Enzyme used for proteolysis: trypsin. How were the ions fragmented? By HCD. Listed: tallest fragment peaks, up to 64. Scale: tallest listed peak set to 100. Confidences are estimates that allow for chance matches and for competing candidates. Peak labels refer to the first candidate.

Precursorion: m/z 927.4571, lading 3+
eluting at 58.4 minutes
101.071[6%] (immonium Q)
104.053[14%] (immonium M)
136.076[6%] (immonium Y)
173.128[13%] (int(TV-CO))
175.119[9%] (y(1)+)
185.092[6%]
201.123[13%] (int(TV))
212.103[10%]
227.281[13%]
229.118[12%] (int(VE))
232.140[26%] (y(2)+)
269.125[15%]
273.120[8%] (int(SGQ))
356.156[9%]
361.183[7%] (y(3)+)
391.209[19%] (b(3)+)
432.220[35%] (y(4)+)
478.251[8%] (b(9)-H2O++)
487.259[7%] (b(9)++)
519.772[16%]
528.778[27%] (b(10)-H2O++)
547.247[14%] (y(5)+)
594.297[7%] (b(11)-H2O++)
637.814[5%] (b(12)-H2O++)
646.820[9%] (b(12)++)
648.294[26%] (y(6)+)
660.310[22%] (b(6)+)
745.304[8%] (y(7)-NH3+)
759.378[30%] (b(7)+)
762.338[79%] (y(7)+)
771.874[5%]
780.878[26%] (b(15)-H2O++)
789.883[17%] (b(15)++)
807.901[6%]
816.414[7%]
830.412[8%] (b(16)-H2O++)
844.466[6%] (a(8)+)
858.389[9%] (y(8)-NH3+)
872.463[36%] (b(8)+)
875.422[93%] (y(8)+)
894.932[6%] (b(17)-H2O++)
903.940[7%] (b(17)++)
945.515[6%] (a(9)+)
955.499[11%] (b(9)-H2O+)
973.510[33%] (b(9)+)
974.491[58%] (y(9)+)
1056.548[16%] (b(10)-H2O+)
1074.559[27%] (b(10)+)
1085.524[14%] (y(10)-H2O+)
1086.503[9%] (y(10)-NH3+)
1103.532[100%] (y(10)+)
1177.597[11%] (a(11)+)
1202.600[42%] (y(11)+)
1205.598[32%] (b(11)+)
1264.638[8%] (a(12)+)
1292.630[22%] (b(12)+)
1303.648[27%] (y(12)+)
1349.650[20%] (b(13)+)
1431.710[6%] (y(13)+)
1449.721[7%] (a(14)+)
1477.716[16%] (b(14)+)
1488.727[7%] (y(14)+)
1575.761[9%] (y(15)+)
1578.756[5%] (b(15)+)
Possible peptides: {"AYRPGDVLTTMSGQTVEVLNTDAEGR": "confident"}
Precursor error: +1.7 ppm; Explained intensity: 93%; Neutral mass: 2779.349 Da; Order not shown by the fragments: A1-R3, P4-D6